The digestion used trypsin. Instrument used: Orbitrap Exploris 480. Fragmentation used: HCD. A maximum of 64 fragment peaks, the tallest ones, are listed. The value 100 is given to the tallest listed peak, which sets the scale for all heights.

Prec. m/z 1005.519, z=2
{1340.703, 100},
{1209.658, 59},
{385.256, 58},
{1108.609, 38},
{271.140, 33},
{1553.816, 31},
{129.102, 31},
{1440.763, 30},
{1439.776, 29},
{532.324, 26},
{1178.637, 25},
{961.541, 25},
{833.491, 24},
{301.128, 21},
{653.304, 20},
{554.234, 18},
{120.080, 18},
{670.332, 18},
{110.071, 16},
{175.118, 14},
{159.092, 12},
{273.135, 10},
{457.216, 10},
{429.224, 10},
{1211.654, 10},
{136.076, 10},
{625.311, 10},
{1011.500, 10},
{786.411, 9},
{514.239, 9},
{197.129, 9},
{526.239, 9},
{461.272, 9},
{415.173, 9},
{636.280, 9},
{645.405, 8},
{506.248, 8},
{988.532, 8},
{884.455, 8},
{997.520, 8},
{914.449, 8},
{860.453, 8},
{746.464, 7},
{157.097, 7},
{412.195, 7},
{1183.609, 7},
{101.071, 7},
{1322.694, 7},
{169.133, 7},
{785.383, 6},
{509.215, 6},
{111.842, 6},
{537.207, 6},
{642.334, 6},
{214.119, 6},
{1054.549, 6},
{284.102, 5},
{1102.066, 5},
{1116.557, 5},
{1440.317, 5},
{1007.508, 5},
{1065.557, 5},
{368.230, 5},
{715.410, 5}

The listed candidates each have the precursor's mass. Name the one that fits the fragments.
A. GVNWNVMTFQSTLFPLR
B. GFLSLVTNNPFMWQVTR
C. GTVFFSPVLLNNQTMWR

Best fit: A
The counts of b and y ions that match are 16 for A, 1 for B and 1 for C.

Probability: 99%
Peak assignments:
175.118,y1
385.256,y3
532.324,y4
645.405,y5
746.464,y6
833.491,y7
961.541,y8
1108.609,y9
1209.658,y10
1340.703,y11
1439.776,y12
1553.816,y13
157.097,b2
271.140,b3
457.216,b4
670.332,b6
368.230,y3-NH3
1322.694,y11-H2O
554.234,b5-NH3
653.304,b6-NH3
129.102,a2
429.224,a4
642.334,a6
214.119,internal VN
273.135,internal NW-CO
301.128,internal NW
415.173,internal NWN
514.239,internal VNWN
101.071,imm(Q)
120.080,imm(F)
159.092,imm(W)